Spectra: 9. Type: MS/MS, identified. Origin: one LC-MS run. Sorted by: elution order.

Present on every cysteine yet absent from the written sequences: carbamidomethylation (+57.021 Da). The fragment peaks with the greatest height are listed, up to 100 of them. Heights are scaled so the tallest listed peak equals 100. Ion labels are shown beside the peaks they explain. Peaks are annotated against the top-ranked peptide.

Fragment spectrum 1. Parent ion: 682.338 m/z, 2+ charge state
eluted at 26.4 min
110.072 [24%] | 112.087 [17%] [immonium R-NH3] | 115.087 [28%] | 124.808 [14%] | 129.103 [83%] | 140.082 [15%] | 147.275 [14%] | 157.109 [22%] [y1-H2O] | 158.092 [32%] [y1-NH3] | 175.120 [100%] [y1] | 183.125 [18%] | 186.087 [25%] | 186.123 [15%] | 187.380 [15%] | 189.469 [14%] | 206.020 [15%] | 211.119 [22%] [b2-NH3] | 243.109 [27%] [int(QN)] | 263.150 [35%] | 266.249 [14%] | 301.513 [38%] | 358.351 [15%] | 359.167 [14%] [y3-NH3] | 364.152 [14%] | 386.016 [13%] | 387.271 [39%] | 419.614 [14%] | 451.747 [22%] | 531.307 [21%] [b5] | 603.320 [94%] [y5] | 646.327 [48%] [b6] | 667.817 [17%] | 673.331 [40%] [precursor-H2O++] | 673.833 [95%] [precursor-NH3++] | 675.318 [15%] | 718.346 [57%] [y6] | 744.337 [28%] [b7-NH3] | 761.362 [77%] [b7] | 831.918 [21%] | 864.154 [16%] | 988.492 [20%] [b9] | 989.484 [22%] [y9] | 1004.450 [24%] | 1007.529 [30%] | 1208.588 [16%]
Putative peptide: RAFGVDDVQNSR, confident
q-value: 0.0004 | Observed mass: 1362.661 Da

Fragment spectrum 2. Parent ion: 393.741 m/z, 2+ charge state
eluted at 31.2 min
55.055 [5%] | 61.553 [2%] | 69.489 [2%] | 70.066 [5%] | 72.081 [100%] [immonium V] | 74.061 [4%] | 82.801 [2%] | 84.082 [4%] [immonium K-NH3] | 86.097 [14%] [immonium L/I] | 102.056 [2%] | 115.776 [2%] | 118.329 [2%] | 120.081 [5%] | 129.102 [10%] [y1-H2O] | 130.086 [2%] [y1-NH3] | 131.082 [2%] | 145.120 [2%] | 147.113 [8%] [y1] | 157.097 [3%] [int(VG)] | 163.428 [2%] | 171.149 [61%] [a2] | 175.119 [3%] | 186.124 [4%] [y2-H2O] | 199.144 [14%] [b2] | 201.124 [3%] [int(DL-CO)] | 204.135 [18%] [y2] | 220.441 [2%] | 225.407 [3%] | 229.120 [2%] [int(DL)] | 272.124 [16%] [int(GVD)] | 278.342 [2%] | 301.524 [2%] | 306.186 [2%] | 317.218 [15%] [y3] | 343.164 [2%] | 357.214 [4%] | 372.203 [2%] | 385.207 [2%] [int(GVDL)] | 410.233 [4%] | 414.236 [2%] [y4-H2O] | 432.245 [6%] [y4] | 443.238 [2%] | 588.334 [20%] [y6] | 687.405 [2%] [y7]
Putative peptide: VVGVDLGK, confident
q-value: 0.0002 | Protein match: NAD(P)H-quinone dehydrogenase (OGH68_23020, A0ABY6IAM4) | Observed mass: 785.467 Da

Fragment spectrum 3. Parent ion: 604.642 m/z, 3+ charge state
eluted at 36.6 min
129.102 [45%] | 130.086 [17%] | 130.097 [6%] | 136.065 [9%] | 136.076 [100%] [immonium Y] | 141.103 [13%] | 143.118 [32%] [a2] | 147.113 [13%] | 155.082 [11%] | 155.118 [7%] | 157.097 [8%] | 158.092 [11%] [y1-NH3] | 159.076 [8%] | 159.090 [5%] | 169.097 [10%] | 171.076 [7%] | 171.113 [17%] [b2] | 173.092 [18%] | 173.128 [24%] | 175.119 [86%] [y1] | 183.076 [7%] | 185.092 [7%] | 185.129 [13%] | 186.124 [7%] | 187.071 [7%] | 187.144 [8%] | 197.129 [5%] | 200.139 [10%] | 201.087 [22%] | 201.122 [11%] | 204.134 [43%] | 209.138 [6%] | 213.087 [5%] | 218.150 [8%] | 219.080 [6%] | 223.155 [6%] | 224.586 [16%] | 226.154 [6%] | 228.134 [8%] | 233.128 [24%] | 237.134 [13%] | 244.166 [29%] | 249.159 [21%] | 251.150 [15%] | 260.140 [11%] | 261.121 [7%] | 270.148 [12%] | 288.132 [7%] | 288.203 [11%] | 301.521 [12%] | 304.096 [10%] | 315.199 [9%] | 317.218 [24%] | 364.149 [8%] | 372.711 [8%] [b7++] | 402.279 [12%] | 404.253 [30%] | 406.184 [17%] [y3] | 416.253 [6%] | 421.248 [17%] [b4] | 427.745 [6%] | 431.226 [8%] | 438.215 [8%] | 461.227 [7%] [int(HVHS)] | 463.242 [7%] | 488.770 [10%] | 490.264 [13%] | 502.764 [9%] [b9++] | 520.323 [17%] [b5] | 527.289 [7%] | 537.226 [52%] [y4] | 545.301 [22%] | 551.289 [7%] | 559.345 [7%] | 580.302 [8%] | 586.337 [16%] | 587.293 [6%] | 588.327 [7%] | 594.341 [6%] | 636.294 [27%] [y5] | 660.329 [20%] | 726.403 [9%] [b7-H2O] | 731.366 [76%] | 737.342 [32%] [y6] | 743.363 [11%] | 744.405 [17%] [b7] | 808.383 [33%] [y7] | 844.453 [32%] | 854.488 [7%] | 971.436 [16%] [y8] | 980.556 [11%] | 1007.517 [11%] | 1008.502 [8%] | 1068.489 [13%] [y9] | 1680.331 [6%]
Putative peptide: AVIHVHSPYATVMACR, confident
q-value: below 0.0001 | Observed mass: 1810.904 Da
Likely also present: EAYIADELQR (2+), giving b2 = 201.09; b3 = 364.15; y4 = 545.30; y5 = 660.33; y6 = 731.37; y7 = 844.45; y8 = 1007.52

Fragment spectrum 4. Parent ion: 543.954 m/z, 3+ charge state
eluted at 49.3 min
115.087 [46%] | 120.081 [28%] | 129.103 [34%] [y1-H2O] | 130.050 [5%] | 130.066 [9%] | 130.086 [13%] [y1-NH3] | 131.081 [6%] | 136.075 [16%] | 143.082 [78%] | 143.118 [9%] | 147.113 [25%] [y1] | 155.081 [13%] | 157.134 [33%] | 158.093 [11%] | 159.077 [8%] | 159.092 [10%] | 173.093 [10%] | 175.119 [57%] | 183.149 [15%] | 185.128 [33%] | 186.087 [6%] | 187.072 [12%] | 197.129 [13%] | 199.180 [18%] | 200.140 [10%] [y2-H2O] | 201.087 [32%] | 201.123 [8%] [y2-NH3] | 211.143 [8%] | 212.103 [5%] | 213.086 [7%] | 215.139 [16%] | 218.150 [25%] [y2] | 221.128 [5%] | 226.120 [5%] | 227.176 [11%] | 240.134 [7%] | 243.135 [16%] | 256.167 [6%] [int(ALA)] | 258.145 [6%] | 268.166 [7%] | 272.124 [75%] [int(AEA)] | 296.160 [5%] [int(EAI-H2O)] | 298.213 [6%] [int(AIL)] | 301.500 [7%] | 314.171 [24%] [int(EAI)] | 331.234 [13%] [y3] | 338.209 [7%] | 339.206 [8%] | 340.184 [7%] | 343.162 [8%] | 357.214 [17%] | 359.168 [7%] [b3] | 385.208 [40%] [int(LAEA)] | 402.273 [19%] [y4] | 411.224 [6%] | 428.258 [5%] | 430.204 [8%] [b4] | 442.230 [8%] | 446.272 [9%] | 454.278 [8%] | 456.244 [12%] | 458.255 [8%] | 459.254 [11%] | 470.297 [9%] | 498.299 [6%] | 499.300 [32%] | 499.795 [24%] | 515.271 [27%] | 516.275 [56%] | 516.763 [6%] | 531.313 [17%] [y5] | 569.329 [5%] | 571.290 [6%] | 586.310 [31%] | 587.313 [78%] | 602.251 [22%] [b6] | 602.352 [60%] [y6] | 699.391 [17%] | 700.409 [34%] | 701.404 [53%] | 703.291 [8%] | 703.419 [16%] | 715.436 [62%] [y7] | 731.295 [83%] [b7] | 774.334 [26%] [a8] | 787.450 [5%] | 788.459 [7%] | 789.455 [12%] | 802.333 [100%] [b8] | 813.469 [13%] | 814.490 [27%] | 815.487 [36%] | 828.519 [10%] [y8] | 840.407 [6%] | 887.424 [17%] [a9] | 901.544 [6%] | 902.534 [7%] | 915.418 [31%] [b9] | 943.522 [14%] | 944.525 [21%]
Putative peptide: RSDADGEAILAEALAK, confident
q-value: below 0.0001 | Protein match: RNA polymerase-binding protein RbpA (rbpA, A0ABY6I3E2) | Observed mass: 1628.840 Da

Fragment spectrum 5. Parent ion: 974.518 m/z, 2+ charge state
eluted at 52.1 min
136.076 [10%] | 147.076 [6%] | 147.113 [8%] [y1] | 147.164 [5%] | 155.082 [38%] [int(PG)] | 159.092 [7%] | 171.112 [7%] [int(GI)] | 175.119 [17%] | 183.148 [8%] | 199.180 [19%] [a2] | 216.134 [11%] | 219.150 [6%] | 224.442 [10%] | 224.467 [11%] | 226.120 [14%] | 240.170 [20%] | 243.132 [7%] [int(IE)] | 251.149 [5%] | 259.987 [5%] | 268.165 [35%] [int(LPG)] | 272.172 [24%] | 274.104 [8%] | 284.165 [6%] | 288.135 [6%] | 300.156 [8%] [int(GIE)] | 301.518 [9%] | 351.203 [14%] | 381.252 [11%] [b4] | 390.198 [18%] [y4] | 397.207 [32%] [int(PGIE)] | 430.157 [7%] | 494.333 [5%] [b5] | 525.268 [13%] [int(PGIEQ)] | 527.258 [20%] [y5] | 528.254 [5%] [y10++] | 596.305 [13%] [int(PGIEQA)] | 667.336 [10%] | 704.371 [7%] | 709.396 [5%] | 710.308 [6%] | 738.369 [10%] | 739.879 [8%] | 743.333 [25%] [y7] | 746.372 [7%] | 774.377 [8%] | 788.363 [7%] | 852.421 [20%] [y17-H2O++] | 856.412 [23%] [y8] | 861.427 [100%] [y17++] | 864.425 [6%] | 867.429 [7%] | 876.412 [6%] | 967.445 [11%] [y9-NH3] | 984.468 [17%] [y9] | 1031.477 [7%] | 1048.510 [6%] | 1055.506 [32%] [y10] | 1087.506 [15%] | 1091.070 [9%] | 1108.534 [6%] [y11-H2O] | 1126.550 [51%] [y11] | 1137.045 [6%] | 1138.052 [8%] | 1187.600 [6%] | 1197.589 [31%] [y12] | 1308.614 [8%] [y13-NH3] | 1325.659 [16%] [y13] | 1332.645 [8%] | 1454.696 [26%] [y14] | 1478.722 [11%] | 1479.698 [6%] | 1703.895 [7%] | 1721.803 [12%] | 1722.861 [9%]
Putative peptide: LLPGIEQAAAQLSEHGGEK, probable
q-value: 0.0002 | Observed mass: 1947.021 Da

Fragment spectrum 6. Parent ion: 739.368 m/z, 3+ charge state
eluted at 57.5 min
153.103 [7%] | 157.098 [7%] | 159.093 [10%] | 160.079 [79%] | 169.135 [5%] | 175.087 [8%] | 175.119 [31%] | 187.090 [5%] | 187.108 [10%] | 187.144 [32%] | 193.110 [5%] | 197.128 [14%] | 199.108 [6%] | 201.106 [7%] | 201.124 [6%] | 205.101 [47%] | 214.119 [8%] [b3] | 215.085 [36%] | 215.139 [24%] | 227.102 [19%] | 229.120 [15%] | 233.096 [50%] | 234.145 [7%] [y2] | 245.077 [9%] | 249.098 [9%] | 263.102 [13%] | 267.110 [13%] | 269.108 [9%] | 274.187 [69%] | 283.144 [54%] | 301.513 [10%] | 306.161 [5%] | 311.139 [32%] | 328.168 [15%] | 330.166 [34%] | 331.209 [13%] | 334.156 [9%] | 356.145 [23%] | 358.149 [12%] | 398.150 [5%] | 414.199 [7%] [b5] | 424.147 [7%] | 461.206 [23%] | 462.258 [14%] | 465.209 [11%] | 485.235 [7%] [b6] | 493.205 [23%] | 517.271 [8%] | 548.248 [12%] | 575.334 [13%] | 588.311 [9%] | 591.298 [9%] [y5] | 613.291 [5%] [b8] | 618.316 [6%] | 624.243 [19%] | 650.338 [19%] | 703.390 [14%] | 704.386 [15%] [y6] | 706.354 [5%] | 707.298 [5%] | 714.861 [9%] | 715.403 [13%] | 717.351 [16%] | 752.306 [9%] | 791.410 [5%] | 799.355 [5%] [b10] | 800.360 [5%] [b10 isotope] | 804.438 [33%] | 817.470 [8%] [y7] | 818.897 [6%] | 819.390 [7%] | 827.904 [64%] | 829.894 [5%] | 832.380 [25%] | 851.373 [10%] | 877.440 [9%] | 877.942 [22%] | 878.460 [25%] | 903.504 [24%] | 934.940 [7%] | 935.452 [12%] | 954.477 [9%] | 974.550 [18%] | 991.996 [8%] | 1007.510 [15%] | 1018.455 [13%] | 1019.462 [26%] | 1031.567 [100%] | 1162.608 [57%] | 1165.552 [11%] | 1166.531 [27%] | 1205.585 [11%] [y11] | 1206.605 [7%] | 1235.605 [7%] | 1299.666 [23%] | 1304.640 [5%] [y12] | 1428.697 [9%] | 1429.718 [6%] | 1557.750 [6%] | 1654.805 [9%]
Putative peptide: AAAAEAAGADIVGSDELIDEISK, probable
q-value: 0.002 | Protein match: Large ribosomal subunit protein uL1 (rplA, A0ABY6I9X2) | Observed mass: 2215.082 Da

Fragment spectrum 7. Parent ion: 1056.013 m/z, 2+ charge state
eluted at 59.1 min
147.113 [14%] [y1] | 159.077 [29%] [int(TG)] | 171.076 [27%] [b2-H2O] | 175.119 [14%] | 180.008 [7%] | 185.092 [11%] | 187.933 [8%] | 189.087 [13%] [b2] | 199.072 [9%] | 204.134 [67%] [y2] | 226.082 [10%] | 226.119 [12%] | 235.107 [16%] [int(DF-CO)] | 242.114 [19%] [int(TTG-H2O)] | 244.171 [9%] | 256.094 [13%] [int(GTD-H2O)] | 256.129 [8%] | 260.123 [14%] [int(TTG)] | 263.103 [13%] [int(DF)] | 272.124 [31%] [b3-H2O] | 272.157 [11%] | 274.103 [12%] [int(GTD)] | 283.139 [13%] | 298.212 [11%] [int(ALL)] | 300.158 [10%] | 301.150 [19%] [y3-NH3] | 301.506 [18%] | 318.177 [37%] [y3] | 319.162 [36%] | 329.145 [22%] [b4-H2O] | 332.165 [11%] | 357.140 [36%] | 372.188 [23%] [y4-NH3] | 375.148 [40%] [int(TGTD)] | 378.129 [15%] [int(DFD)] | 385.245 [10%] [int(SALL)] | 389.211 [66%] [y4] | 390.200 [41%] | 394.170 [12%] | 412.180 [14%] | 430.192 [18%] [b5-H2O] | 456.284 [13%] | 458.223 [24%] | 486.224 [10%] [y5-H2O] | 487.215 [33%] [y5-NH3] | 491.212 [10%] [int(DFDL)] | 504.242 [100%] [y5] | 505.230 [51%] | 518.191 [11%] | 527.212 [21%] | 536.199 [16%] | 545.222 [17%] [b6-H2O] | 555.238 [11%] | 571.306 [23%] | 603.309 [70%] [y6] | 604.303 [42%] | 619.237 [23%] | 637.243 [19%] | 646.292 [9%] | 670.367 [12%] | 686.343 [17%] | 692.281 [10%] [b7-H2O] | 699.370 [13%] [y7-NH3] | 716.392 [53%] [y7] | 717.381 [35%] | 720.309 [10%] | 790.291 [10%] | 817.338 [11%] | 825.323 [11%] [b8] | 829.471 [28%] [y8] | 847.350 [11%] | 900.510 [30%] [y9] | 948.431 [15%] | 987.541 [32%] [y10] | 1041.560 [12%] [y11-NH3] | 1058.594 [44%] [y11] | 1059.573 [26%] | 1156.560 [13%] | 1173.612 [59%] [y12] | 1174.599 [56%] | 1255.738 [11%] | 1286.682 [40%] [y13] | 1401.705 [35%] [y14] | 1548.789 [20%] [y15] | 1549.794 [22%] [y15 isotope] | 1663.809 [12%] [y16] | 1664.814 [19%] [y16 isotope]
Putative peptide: STTGTDFDLDASALLVDANGK, confident
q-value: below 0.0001 | Protein match: TerD family protein (OGH68_19900, A0ABY6IC04) | Observed mass: 2110.011 Da

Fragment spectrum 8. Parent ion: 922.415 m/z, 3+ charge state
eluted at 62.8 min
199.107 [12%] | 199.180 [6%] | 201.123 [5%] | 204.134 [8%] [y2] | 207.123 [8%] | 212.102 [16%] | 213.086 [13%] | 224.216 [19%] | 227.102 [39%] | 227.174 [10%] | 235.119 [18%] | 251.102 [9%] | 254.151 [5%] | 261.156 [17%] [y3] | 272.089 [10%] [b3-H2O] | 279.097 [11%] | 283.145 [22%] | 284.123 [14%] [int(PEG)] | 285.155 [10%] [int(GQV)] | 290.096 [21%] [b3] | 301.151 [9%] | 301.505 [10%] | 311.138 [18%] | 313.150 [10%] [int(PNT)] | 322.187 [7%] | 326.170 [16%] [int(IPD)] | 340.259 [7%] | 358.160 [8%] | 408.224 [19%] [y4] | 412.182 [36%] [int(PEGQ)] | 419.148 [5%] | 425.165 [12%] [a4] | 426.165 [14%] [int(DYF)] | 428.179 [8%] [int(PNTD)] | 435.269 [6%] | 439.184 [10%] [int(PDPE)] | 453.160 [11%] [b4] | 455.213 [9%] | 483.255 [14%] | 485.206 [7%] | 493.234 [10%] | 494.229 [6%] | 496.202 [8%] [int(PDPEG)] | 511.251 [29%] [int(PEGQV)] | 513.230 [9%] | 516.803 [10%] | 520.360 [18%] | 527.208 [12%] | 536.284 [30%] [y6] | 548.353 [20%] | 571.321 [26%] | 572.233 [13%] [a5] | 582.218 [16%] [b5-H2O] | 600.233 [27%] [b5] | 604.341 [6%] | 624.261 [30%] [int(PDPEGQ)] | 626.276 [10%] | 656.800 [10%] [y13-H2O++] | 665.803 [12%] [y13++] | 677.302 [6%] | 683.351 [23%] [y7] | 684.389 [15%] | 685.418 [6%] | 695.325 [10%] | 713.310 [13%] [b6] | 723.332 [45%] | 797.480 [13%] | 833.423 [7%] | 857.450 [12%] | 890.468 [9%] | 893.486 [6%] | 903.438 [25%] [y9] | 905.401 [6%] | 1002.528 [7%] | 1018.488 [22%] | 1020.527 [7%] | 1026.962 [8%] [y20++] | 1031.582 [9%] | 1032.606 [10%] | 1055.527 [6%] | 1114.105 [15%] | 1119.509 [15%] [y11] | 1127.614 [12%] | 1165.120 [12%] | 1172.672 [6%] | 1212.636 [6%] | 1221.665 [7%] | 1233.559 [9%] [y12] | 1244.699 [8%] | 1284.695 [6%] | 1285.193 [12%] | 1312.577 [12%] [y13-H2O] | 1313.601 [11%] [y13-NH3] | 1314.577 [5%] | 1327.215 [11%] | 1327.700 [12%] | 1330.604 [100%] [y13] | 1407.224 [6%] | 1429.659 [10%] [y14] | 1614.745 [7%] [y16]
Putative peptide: SSDYFIPDPEGQVPNTDGYFGAFGGK, confident
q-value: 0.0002 | Observed mass: 2764.223 Da

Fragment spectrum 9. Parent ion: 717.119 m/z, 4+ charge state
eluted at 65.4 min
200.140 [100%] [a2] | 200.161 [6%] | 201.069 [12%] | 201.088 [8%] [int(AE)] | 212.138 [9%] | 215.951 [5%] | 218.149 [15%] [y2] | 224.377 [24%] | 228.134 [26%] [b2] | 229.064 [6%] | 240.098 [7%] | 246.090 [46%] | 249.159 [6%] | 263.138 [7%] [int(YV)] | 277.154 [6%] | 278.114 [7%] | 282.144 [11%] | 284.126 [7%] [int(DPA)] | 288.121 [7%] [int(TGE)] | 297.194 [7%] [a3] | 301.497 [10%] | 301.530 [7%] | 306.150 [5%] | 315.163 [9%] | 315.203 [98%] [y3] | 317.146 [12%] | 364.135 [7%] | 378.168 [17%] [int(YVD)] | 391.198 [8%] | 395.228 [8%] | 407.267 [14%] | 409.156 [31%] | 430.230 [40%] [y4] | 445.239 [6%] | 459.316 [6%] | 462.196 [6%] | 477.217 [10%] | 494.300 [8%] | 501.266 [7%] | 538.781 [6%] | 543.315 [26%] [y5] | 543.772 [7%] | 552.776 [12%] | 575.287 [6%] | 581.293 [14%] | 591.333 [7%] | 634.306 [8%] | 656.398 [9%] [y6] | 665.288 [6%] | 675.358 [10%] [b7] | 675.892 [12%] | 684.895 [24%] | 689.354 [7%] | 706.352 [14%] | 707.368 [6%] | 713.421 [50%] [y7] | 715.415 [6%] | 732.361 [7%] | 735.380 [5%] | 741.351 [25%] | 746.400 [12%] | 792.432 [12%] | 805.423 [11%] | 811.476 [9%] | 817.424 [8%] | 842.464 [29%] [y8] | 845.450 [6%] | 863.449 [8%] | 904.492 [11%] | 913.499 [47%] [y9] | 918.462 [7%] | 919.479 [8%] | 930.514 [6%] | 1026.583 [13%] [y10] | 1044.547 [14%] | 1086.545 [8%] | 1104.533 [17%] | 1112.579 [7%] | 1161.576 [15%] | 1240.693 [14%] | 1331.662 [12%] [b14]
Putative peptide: NLPVGHGLNAATGEYVDMIAEGIIDPAK, probable
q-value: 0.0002 | Protein match: Chaperonin GroEL (groL, A0ABY6I7C9) | Observed mass: 2864.447 Da
Likely also present: VIMQDFTGVPCVVDLATMR (3+), giving y5 = 591.33; y6 = 706.35; y7 = 805.42; y8 = 904.49; y10 = 1161.58

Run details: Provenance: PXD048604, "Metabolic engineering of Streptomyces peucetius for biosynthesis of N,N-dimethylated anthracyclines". Source species: Streptomyces peucetius subsp. caesius. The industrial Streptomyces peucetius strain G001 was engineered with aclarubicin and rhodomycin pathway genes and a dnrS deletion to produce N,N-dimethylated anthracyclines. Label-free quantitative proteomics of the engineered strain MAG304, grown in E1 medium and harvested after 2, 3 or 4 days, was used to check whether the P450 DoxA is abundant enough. Digestion was done with trypsin. For these measurements the instrument was Q Exactive HF and fragmentation was done by HCD.